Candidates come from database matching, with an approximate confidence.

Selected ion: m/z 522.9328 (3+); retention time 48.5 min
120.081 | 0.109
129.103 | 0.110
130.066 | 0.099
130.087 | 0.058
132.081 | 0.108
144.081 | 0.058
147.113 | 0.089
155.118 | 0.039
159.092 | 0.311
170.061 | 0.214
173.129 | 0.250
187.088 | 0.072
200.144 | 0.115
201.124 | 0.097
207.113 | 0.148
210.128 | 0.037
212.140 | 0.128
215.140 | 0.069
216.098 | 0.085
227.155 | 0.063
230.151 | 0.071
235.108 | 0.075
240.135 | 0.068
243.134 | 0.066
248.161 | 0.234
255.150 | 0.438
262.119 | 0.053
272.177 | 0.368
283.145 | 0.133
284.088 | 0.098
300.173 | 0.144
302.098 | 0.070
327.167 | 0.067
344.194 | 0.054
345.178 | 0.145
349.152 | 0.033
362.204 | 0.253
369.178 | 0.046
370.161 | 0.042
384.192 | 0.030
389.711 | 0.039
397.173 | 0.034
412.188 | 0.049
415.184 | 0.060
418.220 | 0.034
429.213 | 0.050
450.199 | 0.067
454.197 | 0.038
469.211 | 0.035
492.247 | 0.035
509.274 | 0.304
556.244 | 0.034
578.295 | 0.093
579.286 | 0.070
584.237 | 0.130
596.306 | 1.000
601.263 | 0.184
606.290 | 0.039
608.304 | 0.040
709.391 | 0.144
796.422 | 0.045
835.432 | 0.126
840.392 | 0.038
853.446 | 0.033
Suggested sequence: WLEGDLGSLSFNTK, very strong
Elemental formula: C71H107N17O23
Backbone bonds with an ion: 11 of 13
Protein: Dynein axonemal assembly factor 8 (DNAAF8, Q8IYS4)
Species: Homo sapiens
Observed mass: 1565.777 Da
Peak labels: y5 (596.306), a2 (272.177), imm. W (159.092), y4 (509.274), y3 (362.204), int SL-CO (173.129), y2 (248.161), b5 (601.263), int SF-CO (207.113), y3-NH3 (345.178), y6 (709.391), b2 (300.173), y8-H2O (835.432), y1-H2O (129.103), imm. F (120.081), int EGD-H2O (284.088), int SL (201.124), y5-H2O (578.295), y1 (147.113), int NT (216.098), int SF (235.108), y2-H2O (230.151), int EGD (302.098), int LE-CO (215.140), int SFNT (450.199), int LE (243.134), int LEGD (415.184), y1-NH3 (130.087), y3-H2O (344.194), int FN (262.119), b3 (429.213), y7 (796.422), y7-H2O 2+ (389.711), b8-H2O (840.392), y4-NH3 (492.247), y8-H2O 2+ (418.220), int SFN (349.152), y8 (853.446)

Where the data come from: Derived from Homo sapiens. Protease for the digest: trypsin. Frag. method: HCD.